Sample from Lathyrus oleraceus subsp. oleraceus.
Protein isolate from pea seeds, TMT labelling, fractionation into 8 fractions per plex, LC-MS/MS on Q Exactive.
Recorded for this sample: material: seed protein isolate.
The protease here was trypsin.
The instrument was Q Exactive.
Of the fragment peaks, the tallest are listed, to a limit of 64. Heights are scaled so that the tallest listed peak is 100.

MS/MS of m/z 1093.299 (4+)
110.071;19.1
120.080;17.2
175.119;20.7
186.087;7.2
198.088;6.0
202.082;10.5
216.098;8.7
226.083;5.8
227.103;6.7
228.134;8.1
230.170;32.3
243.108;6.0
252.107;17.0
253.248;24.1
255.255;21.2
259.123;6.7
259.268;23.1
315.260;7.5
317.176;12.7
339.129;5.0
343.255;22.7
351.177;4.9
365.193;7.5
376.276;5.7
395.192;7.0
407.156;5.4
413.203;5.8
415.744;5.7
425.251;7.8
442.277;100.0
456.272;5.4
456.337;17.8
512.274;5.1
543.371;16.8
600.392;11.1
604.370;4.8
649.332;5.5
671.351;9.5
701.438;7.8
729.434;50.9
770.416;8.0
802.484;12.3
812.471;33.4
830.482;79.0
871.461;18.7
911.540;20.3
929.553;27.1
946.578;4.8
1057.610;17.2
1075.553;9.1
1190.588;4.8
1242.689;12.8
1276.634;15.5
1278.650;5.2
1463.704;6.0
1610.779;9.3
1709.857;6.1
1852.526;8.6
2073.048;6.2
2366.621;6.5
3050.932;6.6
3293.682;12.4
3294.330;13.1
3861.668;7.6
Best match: (tmt)-LLSGETVQNASNSQQPESVVHNIVFWSNGFTVNDGPLR - 90%
PTMs: a TMT 6/10/11-plex tag on the N-terminus; Molecular formula: C189[13C]4H298N53[15N]O62; Intensity explained: 76%; Protein's organism: Pisum sativum; Precursor neutral mass: 4369.167 Da; Residues the ladder does not order: N9-A10, S11-V20, H21-W26, S27-N28, G29-F30, N33-D34, G35-L37
Fragment assignments:
110.071;19.1 imm(H)
120.080;17.2 imm(F)
175.119;20.7 y_1
186.087;7.2 NA internal
198.088;6.0 SQ-18 internal
202.082;10.5 SN internal
216.098;8.7 SQ internal
226.083;5.8 ?
227.103;6.7 PE internal
228.134;8.1 VQ internal
230.170;32.3 cleaved tag
243.108;6.0 QN internal
252.107;17.0 HN internal
253.248;24.1 ?
255.255;21.2 ?
259.123;6.7 ?
259.268;23.1 ?
315.260;7.5 a_1
317.176;12.7 ?
339.129;5.0 ?
343.255;22.7 b_1
351.177;4.9 VHN internal
365.193;7.5 HNI internal
376.276;5.7 ?
395.192;7.0 ?
407.156;5.4 ?
413.203;5.8 PESV internal
415.744;5.7 ?
425.251;7.8 y_4-17
442.277;100.0 y_4
456.272;5.4 ?
456.337;17.8 b_2
512.274;5.1 PESVV internal
543.371;16.8 b_3
600.392;11.1 b_4
604.370;4.8 ?
649.332;5.5 PESVVH internal
671.351;9.5 y_6
701.438;7.8 a_5
729.434;50.9 b_5
770.416;8.0 y_7
802.484;12.3 a_6
812.471;33.4 b_6-18
830.482;79.0 b_6
871.461;18.7 y_8
911.540;20.3 b_7-18
929.553;27.1 b_7
946.578;4.8 ?
1057.610;17.2 b_8
1075.553;9.1 y_10
1190.588;4.8 ?
1242.689;12.8 b_10
1276.634;15.5 y_12
1278.650;5.2 ?
1463.704;6.0 ?
1610.779;9.3 ?
1709.857;6.1 ?
1852.526;8.6 ?
2073.048;6.2 y_18
2366.621;6.5 ?
3050.932;6.6 ?
3293.682;12.4 ?
3294.330;13.1 ?
3861.668;7.6 ?